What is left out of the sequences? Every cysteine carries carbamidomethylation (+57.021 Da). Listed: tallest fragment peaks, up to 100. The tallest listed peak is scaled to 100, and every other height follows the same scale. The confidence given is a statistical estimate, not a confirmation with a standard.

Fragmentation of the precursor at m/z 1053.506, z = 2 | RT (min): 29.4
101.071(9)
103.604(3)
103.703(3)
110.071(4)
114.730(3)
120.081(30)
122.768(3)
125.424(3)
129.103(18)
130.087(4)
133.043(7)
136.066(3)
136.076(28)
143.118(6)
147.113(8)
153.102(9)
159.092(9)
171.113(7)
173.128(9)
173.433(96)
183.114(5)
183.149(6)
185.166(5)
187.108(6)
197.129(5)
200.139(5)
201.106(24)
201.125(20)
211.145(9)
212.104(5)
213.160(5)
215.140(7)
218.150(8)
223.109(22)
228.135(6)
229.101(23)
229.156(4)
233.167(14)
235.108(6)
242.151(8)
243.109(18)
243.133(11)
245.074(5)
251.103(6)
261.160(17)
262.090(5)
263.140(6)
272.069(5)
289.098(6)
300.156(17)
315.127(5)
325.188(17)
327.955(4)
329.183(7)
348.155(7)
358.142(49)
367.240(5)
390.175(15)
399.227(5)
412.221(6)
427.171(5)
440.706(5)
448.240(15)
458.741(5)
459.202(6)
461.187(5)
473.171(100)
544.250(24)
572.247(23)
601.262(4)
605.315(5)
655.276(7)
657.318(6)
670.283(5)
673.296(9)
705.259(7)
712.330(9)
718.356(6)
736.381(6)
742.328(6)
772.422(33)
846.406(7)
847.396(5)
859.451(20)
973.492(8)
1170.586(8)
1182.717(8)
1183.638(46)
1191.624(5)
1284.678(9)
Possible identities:
1. SYPMEDVTPLNSPNITEAK (confident)
Formula: C91H144N22O33S; Calculated monoisotopic mass: 2104.9987 Da; Intensity explained: 41%; Cleavages seen: 10 of 18; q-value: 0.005
Peak labels: {"473.171": "int PMED", "358.142": "int PME", "1183.638": "y11", "772.422": "y7", "136.076": "Y immonium", "223.109": "a2", "859.451": "y8", "201.125": "y2-NH3", "129.103": "y1-H2O", "325.188": "int PLN", "448.240": "y4", "1284.678": "y12", "147.113": "y1", "218.150": "y2", "973.492": "y9", "348.155": "b3", "329.183": "y3-H2O", "705.259": "b6-H2O", "251.103": "b2", "412.221": "int PLNS", "200.139": "y2-H2O", "461.187": "b4-H2O", "130.087": "y1-NH3"}

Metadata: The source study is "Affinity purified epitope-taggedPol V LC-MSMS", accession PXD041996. The sample was sourced from Arabidopsis thaliana. Sample conditions: strain: T87 cell line; material: cultured cells; genotype: stably expressing 3xFLAG-10xHis-NRPE1 and GFP; extract: anti-FLAG affinity purified Pol V complex; medium: JPL3 medium. Digestion enzyme: trypsin. The instrument in this experiment was Q Exactive; ions were fragmented by HCD.